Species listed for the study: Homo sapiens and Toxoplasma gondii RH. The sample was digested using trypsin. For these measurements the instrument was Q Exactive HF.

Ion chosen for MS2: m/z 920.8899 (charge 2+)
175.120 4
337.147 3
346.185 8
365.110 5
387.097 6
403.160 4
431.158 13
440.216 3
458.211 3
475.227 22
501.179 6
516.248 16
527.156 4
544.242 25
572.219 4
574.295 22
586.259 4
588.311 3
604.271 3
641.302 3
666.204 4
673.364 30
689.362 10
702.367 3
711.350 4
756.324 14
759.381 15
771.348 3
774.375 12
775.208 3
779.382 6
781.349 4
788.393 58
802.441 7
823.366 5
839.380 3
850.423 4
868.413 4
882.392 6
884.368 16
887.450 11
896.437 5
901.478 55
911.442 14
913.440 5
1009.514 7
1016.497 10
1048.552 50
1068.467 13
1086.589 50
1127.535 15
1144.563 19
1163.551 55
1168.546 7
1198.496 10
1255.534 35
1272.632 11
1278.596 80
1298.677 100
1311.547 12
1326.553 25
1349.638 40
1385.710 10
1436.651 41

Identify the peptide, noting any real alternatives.
EDC[+57.0215]SADDFIDVVEGNR [99%]

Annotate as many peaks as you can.
1278.596: y11, 788.393: y7, 901.478: y8, 1048.552: y9, 1349.638: y12, 673.364: y6, 574.295: y5, 475.227: y4, 346.185: y3, 387.097: b3-H2O, 175.120: y1